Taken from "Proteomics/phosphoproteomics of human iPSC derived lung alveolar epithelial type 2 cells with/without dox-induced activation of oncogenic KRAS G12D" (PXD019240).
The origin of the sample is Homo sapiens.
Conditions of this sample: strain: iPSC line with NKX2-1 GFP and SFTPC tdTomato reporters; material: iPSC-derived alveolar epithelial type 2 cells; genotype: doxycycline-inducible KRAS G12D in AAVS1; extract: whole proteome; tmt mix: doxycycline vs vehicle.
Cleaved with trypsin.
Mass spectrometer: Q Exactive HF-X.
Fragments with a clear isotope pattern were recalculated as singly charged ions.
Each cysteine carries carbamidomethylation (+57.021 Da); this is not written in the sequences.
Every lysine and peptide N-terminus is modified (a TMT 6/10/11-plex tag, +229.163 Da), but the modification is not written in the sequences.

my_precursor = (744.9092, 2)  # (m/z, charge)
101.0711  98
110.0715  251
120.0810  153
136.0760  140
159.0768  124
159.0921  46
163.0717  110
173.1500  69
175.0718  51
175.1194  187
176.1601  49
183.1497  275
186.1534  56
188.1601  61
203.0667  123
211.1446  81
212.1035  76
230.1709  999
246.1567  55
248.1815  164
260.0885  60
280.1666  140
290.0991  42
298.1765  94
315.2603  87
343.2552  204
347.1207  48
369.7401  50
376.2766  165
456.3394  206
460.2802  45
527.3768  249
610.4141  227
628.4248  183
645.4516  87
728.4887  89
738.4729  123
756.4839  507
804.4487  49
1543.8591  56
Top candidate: LIATQPISASDSG (99%)
Mods: only the fixed ones; Chemical formula: C61[13C]4H110N15[15N]O23; Mass error: +0.3 ppm; Cleavages seen: 6 of 12; Protein match: Nuclear factor interleukin-3-regulated protein (NFIL3, Q16649); Organism: Homo sapiens; Order not shown by the fragments: P6-D11, S12-G13
Assignments:
101.0711  98 "immonium Q"
110.0715  251 "?"
120.0810  153 "?"
136.0760  140 "?"
159.0768  124 "?"
159.0921  46 "?"
163.0717  110 "y2"
173.1500  69 "?"
175.0718  51 "?"
175.1194  187 "?"
176.1601  49 "?"
183.1497  275 "?"
186.1534  56 "?"
188.1601  61 "?"
203.0667  123 "?"
211.1446  81 "?"
212.1035  76 "?"
230.1709  999 "whole tag"
246.1567  55 "?"
248.1815  164 "?"
260.0885  60 "y3-H2O"
280.1666  140 "internal PIS-H2O"
290.0991  42 "internal SDS"
298.1765  94 "internal PIS"
315.2603  87 "a1"
343.2552  204 "b1"
347.1207  48 "y4-H2O"
369.7401  50 "?"
376.2766  165 "?"
456.3394  206 "b2"
460.2802  45 "?"
527.3768  249 "b3"
610.4141  227 "b4-H2O"
628.4248  183 "b4"
645.4516  87 "?"
728.4887  89 "a5"
738.4729  123 "b5-H2O"
756.4839  507 "b5"
804.4487  49 "?"
1543.8591  56 "?"